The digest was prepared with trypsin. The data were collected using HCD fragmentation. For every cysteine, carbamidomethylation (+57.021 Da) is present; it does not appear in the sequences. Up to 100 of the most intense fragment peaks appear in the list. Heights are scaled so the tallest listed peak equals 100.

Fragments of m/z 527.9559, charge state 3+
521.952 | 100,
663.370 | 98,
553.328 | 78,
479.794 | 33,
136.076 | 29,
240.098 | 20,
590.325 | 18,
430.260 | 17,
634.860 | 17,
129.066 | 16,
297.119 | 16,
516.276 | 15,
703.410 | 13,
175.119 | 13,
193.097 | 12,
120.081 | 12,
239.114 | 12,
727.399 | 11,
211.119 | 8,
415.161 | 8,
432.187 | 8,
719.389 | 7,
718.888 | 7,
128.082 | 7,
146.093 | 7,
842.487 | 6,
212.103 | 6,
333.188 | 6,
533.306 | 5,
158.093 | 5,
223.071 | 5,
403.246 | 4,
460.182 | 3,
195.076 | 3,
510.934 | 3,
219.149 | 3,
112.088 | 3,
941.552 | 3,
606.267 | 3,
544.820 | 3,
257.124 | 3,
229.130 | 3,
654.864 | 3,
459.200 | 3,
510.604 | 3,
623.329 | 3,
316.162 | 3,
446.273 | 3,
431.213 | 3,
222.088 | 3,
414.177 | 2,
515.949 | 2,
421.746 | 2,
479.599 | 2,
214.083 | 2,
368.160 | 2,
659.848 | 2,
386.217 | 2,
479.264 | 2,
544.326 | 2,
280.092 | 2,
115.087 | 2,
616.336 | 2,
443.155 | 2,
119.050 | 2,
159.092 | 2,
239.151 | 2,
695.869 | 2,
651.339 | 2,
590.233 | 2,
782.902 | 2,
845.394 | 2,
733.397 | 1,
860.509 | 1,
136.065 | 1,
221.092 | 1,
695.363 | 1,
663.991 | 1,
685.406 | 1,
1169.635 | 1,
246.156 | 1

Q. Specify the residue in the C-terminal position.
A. The residue is arginine (R).

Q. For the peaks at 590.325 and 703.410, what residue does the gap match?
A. Gap of 113.085 observed, consistent with residue mass 113.084 for leucine or isoleucine (L/I).

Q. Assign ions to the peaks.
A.
| m/z | ion |
|---|---|
| 112.088 | imm R-NH3 |
| 120.081 | imm F |
| 136.076 | imm Y |
| 158.093 | y1-NH3 |
| 175.119 | y1 |
| 193.097 | internal-GY-CO |
| 221.092 | internal-GY |
| 229.130 | a2 |
| 239.114 | b2-H2O |
| 240.098 | b2-NH3 |
| 246.156 | y2 |
| 257.124 | b2 |
| 297.119 | b3-NH3 |
| 316.162 | y3-NH3 |
| 333.188 | y3 |
| 368.160 | internal-GYF |
| 403.246 | internal-FVR |
| 421.746 | y8-NH3++ |
| 430.260 | y8++ |
| 446.273 | y4 |
| 459.200 | b4-H2O |
| 460.182 | b4-NH3 |
| 479.794 | y9++ |
| 516.276 | y5-NH3 |
| 521.952 | p-H2O+++ |
| 533.306 | y5 |
| 544.326 | y10-H2O++ |
| 544.820 | y10-NH3++ |
| 553.328 | y10++ |
| 590.325 | y6 |
| 606.267 | b5-H2O |
| 616.336 | b11-H2O++ |
| 634.860 | y11++ |
| 659.848 | b12-H2O++ |
| 663.370 | y12++ |
| 685.406 | y7-H2O |
| 695.363 | b13-H2O++ |
| 703.410 | y7 |
| 718.888 | y13-NH3++ |
| 719.389 | y13-NH3++ M+1 |
| 727.399 | y13++ |
| 842.487 | y8-NH3 |
| 941.552 | y9-NH3 |

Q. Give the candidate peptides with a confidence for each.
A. QQGYFVRLGSLSAR (very high)